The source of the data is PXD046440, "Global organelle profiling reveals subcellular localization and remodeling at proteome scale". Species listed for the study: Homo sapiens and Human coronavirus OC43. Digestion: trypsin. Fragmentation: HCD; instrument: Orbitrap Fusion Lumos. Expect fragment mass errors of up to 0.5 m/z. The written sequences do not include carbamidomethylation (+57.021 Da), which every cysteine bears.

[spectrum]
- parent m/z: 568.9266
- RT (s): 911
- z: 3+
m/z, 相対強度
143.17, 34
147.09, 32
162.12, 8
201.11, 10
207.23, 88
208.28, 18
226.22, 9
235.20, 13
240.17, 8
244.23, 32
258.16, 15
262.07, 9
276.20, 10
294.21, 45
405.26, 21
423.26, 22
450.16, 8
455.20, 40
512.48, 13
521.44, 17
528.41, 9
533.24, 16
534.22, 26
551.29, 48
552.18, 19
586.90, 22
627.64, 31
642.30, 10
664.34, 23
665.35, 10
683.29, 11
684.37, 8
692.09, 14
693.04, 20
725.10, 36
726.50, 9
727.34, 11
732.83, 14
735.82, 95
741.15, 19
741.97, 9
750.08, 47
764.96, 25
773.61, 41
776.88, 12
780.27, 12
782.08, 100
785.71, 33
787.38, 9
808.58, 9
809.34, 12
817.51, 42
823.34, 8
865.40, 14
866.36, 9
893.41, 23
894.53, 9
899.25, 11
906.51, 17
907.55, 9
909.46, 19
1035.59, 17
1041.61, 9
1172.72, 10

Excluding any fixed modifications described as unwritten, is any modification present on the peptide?
Yes, it is modified: oxidation on M4.

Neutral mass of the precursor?
Result 1703.758 Da; calc: (m/z − 1.00728) × 3.

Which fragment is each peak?
y1 +K 147.09, y2 +F 294.21, y3 +E 423.26, y4 +Q 551.29, y5 +I 664.34, y7 +NQ 906.51, y8 +E 1035.59, y9 +H 1172.72, y9²⁺ 586.90, y11²⁺ +M[Oxidation]E 725.10, y12²⁺ +N 782.08, y13²⁺ +A 817.51, b2 +AA 143.17, b5 +NM[Oxidation]E 533.24, b9²⁺ 521.44, y3-H2O 405.26, y4-NH3 534.22, y13-H2O²⁺ 808.58, y2-H2O or y4²⁺ 276.20, y4 isotope 552.18, y5 isotope 665.35, y7 isotope 907.55

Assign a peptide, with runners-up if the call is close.
AANM[Oxidation]EHENQIQEFK, probability 0.99

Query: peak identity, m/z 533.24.
The signal at m/z 533.24 corresponds to b5, namely the first 5 residues (AANME), charge 1+.